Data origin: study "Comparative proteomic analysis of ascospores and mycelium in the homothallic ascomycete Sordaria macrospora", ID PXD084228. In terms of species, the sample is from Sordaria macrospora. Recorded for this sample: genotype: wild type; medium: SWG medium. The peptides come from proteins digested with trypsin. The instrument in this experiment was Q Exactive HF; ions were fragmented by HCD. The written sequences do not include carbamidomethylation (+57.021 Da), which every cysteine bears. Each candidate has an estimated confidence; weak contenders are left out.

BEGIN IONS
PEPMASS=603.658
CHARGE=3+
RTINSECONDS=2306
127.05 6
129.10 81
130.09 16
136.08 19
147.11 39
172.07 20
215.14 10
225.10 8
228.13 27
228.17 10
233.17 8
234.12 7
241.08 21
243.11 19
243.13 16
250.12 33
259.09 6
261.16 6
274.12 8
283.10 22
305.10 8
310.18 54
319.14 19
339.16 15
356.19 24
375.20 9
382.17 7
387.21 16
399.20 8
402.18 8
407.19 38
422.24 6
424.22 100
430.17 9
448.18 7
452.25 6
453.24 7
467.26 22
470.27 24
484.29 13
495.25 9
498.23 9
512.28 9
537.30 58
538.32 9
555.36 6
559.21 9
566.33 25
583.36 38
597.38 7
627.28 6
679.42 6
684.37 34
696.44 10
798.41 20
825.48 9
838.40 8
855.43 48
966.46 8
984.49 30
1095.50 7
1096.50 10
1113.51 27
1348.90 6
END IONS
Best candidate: VKQNLLEEGNFINYK
Confidence in the match: 0.99
Modifications: none | Theoretical neutral mass: 1807.9468 Da | Intensity explained: 78% | Backbone bonds with an ion: 12 of 14
Annotated peaks: {"y1": 147.11, "y2": 310.18, "y3": 424.22, "y4": 537.30, "y5": 684.37, "y6": 798.41, "y7": 855.43, "y8": 984.49, "y9": 1113.51, "b2": 228.17, "b4": 470.27, "b5": 583.36, "b6": 696.44, "b7": 825.48, "y1-H2O": 129.10, "y1-NH3": 130.09, "y3-NH3": 407.19, "y7-NH3": 838.40, "y8-H2O": 966.46, "y9-H2O": 1095.50, "y9-NH3": 1096.50, "b4-NH3": 453.24, "b5-NH3": 566.33, "b6-NH3": 679.42, "a5": 555.36, "GN internal": 172.07, "LE-CO internal": 215.14, "NL internal": 228.13, "FI-CO internal": 233.17, "EE-H2O internal": 241.08, "QN internal": 243.11, "LE internal": 243.13, "EE internal": 259.09, "FI internal": 261.16, "GNF internal": 319.14, "QNL internal": 356.19, "NFI internal": 375.20, "EGNF internal": 448.18, "immonium Y": 136.08}